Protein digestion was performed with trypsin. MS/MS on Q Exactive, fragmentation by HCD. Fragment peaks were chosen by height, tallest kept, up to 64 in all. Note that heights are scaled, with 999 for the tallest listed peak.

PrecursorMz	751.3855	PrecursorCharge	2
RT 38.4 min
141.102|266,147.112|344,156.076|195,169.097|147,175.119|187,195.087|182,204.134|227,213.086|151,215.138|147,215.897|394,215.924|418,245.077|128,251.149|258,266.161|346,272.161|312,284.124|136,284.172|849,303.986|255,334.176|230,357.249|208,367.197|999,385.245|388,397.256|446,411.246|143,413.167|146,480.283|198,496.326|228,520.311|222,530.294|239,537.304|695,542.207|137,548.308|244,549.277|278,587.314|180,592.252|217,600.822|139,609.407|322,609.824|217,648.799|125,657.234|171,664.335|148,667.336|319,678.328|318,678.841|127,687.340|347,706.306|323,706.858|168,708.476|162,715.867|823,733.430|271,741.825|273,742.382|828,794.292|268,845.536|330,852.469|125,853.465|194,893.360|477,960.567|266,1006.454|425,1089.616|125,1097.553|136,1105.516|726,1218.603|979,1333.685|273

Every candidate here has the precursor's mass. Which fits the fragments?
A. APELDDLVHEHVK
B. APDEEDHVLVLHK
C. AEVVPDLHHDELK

B; APDEEDHVLVLHK. b and y ions matched to peaks: 6 for A, 24 for B and 3 for C.

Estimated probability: 0.99
Peak labels: 1218.60 b11; 284.17 y2; 742.38 prec-H2O^2; 715.87 y12^2; 1105.52 b10; 893.36 b8; 397.26 y3; 1006.45 b9; 266.16 y2-H2O; 147.11 y1; 845.54 y7; 609.41 y5; 667.34 y11^2; 678.33 b12^2; 1333.69 y11; 794.29 b7; 141.10 a2; 960.57 y8; 251.15 int(LH); 496.33 y4; 609.82 y10^2; 657.23 b6; 706.86 y12-H2O^2; 708.48 y6; 213.09 int(PD); 169.10 b2; 413.17 b4; 600.82 y10-H2O^2; 542.21 b5; 284.12 b3; 245.08 int(DE); 1089.62 y9